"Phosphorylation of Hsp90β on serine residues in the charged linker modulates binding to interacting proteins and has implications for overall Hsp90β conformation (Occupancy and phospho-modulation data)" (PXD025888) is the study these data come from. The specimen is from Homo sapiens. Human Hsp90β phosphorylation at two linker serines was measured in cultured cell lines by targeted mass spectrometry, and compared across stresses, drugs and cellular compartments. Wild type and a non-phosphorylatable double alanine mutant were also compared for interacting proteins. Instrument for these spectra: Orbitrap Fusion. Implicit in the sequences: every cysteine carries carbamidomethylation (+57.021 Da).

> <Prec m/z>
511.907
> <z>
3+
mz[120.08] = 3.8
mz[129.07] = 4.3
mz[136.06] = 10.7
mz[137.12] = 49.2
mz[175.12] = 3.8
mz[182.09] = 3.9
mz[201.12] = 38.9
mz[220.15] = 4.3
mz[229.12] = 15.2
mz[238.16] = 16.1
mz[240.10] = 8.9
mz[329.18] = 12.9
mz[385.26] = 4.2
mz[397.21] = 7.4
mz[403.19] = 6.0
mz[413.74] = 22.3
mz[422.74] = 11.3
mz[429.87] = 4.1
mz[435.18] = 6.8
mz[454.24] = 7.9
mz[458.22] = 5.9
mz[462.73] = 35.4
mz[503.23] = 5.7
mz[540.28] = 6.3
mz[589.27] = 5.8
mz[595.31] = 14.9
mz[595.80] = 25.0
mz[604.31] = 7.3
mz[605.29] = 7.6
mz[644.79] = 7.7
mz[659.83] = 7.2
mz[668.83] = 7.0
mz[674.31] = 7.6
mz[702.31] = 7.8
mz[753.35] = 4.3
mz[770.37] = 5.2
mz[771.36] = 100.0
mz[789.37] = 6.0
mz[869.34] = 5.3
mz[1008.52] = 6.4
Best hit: VEQATK[Label:13C(6)15N(2)]PS[Phospho]FESGR[Label:13C(6)15N(4)] - high
Chemical formula: C49[13C]12H99N12[15N]6O25P
Bonds covered: 7 of 12
From protein: RNA-binding motif protein, X chromosome (RBMX, P38159)
Location: 81-93
Neutral mass: 1532.699 Da
Explained peaks: imm(F) = 120.08 | a2 = 201.12 | int TK[Label:13C(6)15N(2)]-H2O = 220.15 | b2 = 229.12 | int TK[Label:13C(6)15N(2)] = 238.16 | y3 = 329.18 | y7²⁺ = 435.18 | y8-H3PO4²⁺ = 454.24 | y4 = 458.22 | y8²⁺ = 503.23 | y10-H3PO4²⁺ = 540.28 | y10²⁺ = 589.27 | y11-H3PO4²⁺ = 604.31 | y5 = 605.29 | y11-NH3²⁺ = 644.79 | y12-H3PO4²⁺ = 668.83 | y6-H3PO4 = 674.31 | y7-H3PO4 = 771.36 | y7 = 869.34 | y9-H3PO4 = 1008.52